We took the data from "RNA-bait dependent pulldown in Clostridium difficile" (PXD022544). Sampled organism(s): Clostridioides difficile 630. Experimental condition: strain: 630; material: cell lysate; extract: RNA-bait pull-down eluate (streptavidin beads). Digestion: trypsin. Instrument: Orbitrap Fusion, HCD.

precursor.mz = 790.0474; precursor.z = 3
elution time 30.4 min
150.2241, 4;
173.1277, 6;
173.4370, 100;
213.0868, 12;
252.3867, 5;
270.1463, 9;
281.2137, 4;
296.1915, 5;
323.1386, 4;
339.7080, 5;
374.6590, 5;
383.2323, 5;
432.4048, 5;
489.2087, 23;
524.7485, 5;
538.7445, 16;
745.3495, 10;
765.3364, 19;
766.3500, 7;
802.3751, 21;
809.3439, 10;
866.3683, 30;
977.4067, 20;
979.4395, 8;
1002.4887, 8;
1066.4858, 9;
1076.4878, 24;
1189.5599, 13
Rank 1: AM[+15.9949]REFNPDVIISIGGGSAM[+15.9949]DAGK (90%)
PTMs: oxidation on M2 and oxidation on M19 | Monoisotopic mass: 2367.1199 Da | Share of listed intensity explained: 54% | Bonds covered: 8 of 22 | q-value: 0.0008 | Protein's organism: Clostridioides difficile | Precursor neutral mass: 2367.120 Da | Stretches of unproven order: A1-N6, P7-D8, G15-K23
Matched peaks: 213.0868 internal-PD, 374.6590 b6-NH3 2+, 489.2087 b8 2+, 524.7485 y12-H2O 2+, 538.7445 b9 2+, 745.3495 y16-NH3 2+, 765.3364 b6, 809.3439 y9, 866.3683 y10, 977.4067 b8, 979.4395 y11, 1002.4887 y12-CH4SO, 1066.4858 y12, 1076.4878 b9, 1189.5599 b10